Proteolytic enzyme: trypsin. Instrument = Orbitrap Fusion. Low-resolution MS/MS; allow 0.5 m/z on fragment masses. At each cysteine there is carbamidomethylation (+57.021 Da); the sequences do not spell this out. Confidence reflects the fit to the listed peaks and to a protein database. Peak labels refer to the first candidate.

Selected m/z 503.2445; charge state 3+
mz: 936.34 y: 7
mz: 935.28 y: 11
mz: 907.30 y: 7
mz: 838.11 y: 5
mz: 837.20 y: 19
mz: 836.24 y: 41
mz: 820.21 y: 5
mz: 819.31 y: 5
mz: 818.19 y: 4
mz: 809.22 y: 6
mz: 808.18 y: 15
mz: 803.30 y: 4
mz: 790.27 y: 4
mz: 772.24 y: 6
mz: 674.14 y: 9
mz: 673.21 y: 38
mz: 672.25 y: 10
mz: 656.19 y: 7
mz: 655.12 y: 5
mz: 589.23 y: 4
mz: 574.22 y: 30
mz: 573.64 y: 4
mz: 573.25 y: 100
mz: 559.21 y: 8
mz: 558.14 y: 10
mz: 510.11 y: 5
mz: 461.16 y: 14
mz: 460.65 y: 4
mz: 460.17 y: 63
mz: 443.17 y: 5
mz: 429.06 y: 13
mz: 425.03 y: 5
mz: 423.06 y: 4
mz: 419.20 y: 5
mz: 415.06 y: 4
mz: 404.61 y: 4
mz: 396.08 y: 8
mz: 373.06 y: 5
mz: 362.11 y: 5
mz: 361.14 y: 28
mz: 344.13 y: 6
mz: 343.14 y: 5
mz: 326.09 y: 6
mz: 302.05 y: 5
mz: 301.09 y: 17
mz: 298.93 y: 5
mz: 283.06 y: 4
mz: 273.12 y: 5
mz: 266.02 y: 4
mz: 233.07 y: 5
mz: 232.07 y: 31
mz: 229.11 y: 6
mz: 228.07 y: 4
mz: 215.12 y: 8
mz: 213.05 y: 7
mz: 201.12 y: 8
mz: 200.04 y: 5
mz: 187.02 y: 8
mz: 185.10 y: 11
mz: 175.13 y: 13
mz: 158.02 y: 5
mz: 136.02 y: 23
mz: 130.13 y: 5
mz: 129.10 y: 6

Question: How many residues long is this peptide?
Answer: 12 residues long.

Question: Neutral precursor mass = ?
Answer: Result 1506.712 Da; calc: (m/z − 1.00728) × 3.

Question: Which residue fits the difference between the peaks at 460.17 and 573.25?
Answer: Observed difference: 113.08. Matching residue: leucine or isoleucine (L/I). Residue mass: 113.08.

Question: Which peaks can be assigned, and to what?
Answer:
* 573.25 = y5
* 460.17 = y4
* 836.24 = b6
* 673.21 = b5
* 232.07 = y2
* 361.14 = y3
* 136.02 = imm(Y)
* 837.20 = b6 isotope
* 301.09 = b2
* 175.13 = y1
* 429.06 = b3
* 935.28 = b7
* 672.25 = y6
* 558.14 = b4
* 674.14 = b5 isotope
* 656.19 = b5-NH3
* 936.34 = b7 isotope
* 344.13 = y3-NH3
* 158.02 = y1-NH3
* 655.12 = b5-H2O
* 273.12 = a2
* 343.14 = y3-H2O
* 362.11 = y3 isotope
* 818.19 = b6-H2O
* 283.06 = b2-H2O

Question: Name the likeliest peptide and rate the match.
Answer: YHQEDYVIVEGR [99%]